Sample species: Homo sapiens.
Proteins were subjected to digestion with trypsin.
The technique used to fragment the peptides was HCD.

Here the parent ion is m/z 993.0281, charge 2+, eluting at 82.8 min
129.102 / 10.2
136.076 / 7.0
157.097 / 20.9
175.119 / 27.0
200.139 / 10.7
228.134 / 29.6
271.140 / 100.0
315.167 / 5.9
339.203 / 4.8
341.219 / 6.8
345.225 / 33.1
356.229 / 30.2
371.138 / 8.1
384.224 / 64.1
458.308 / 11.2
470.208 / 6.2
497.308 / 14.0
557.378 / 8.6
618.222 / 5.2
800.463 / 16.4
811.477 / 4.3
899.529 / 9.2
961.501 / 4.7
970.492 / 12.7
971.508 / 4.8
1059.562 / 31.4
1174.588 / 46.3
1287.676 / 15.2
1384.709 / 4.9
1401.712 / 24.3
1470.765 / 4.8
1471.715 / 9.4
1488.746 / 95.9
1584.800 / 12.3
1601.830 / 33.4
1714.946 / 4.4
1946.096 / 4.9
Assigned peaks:
y1+: 175.119
y3+: 345.225
y4+: 458.308
y5+: 557.378
y7+: 800.463
y8+: 899.529
y9+: 1059.562
y10+: 1174.588
y11+: 1287.676
y12+: 1401.712
y13+: 1488.746
y14+: 1601.830
b1+: 157.097
b2+: 271.140
b3+: 384.224
b4+: 497.308
y13-NH3+: 1471.715
y14-NH3+: 1584.800
a1+: 129.102
a3+: 356.229
int. NI-CO: 200.139
int. NI: 228.134
int. ISN: 315.167
int. NII: 341.219
Sequence: [Carbamyl]-LNIISNLDC[Carbamidomethyl]VNEVIGIR (prob. 0.99)
Mods: carbamylation on the N-terminus and carbamidomethylation on C9 | Formula: C84H145N25O28S | Intensity explained: 90% | Bond coverage: 14 of 16